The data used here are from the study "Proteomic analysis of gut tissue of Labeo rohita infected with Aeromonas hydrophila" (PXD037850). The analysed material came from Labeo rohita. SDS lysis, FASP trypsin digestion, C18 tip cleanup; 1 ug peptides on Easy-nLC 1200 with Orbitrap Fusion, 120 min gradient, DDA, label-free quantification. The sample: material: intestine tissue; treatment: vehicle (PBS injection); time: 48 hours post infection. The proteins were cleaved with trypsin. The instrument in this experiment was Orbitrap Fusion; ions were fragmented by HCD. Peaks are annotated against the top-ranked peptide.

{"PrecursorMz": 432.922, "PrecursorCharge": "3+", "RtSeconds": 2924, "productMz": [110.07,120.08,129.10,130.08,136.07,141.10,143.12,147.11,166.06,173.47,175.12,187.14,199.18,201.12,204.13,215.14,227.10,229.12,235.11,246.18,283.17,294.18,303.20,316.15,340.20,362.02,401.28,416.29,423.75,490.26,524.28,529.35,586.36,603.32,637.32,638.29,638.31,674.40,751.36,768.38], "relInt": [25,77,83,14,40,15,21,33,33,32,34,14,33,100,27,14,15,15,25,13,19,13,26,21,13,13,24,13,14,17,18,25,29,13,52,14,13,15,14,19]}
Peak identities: y1-H2O (129.10); y1-NH3 (130.08); y1 (147.11); y2 (246.18); b2 (283.17); b3 (340.20); b5 (524.28); y6 (674.40)
Best match: [+57.0215]-KPGPSVSDLIVK (confidence 0.25)